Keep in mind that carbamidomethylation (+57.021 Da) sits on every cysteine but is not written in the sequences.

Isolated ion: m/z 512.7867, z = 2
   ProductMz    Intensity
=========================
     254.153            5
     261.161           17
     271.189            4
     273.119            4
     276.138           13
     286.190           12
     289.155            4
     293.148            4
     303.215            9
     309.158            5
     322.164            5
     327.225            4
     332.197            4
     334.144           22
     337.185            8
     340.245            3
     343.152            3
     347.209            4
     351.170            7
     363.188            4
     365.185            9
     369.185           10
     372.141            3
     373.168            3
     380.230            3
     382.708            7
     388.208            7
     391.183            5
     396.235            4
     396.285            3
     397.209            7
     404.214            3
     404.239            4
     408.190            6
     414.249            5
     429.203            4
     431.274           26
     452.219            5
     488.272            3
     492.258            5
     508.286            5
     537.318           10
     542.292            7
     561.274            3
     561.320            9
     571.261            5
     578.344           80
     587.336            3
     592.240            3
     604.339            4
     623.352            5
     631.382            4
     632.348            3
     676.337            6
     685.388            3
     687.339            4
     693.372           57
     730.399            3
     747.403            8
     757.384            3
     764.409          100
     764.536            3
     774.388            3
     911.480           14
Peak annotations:
- 764.409: y6
- 578.344: y4
- 693.372: y5
- 431.274: y3
- 334.144: internal-FAD
- 261.161: b2
- 911.480: y7
- 276.138: internal-FQ
- 286.190: y2-17
- 303.215: y2
- 561.320: y4-17
- 382.708: y6^2+
- 414.249: y3-17
- 332.197: b3
Proposed peptides:
#1 LFADFQKR | 0.99
Mods: none | Chemical formula: C48H73N13O12 | Precursor error: +8.5 ppm | Bond coverage: 6 of 7 | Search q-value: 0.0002

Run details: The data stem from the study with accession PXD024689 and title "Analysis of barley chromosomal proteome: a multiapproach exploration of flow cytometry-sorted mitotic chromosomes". Taxonomy: Hordeum vulgare. Sample conditions: strain: Morex. Peptides were generated by digestion with trypsin. Source instrument: maXis.